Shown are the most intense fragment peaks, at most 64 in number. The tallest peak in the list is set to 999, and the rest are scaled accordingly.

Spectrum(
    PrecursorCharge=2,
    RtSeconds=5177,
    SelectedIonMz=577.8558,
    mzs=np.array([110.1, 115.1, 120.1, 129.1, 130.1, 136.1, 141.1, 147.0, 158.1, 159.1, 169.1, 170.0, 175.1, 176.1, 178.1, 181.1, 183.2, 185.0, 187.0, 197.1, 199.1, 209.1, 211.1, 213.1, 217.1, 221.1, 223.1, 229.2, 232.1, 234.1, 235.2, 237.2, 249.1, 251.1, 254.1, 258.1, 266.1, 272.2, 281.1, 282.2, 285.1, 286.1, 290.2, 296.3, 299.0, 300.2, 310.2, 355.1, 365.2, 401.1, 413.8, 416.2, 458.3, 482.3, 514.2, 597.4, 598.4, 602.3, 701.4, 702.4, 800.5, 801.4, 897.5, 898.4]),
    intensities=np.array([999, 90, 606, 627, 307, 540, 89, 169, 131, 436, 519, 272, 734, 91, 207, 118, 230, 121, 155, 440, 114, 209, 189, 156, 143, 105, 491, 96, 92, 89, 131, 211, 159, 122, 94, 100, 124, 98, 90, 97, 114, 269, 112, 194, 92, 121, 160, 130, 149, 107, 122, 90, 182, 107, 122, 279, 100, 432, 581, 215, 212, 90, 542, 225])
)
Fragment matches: 175.1: y1+, 416.2: y3+, 602.3: y4+, 701.4: y5+, 800.5: y6+, 897.5: y7+, 258.1: b3+, 355.1: b4+, 158.1: y1-NH3+, 286.1: y2-NH3+, 141.1: b2-H2O+, 702.4: y5+ 13C, 801.4: y6+ 13C, 898.4: y7+ 13C
Match: TGVPVVWIKR
Certainty: 99%
Molecular formula: C55H91N15O12 | Mass error: -0.1 ppm | Protein match: NADH-quinone oxidoreductase subunit C/D (nuoC, Q8XCW9) | Protein positions: 45-54 | Stretches of unproven order: T1-V3, I8-K9

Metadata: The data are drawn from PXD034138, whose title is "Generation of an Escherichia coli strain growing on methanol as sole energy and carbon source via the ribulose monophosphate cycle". Organism of origin: Escherichia coli. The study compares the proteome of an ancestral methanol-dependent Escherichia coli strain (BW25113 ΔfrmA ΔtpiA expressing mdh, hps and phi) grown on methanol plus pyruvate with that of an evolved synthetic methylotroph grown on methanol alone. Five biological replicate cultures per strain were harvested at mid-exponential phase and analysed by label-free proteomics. Sample conditions: material: cells. Proteins were cut into peptides with trypsin. Analysis was carried out on Orbitrap Fusion Lumos. Fragments were measured at unit resolution, so match them within 0.5 m/z.